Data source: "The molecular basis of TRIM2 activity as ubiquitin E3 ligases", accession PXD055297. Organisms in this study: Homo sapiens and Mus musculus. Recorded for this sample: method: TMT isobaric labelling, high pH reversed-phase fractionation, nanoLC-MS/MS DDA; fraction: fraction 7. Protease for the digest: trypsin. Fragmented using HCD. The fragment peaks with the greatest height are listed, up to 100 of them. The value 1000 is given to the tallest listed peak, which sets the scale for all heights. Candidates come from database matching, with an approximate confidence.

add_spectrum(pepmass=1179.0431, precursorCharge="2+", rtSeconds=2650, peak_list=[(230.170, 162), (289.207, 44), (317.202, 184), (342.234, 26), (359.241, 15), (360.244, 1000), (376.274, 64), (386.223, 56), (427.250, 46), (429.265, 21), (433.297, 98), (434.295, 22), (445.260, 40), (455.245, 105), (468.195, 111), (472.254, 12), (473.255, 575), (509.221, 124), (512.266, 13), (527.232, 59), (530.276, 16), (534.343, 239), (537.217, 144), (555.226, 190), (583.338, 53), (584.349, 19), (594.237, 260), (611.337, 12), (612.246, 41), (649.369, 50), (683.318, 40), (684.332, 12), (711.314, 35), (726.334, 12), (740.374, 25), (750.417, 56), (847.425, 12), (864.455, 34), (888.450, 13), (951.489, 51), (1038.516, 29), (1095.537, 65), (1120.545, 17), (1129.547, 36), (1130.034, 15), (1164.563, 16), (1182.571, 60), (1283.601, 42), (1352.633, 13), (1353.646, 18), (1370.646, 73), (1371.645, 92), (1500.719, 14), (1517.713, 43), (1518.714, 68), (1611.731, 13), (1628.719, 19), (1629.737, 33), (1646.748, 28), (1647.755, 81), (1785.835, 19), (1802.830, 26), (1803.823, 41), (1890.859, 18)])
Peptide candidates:
#1 (tmt)-SC(triox)SGVEFSTSGSSNTDTGK(tmt) | 90%
Modifications: a TMT 6/10/11-plex tag on the N-terminus, trioxidation on C2 and a TMT 6/10/11-plex tag on K19
Calculated monoisotopic mass: 2356.0742 Da
Bonds covered: 18 of 18
Order taken from the database: none
Fragment ions: {"376.274": "y1", "433.297": "y2", "534.343": "y3", "649.369": "y4", "750.417": "y5", "864.455": "y6", "951.489": "y7", "1038.516": "y8", "1095.537": "y9", "1182.571": "y10", "1283.601": "y11", "1370.646": "y12", "1517.713": "y13", "1646.748": "y14", "1802.830": "y16", "317.202": "b1", "468.195": "b2", "555.226": "b3", "612.246": "b4", "711.314": "b5", "359.241": "y1-NH3", "847.425": "y6-NH3", "1164.563": "y10-H2O", "1352.633": "y12-H2O", "1353.646": "y12-NH3", "1629.737": "y14-NH3", "1785.835": "y16-NH3", "537.217": "b3-H2O", "594.237": "b4-H2O", "289.207": "a1", "527.232": "a3", "683.318": "a5", "230.170": "tag ion", "1371.645": "y12 13C", "1518.714": "y13 13C", "1803.823": "y16 13C"}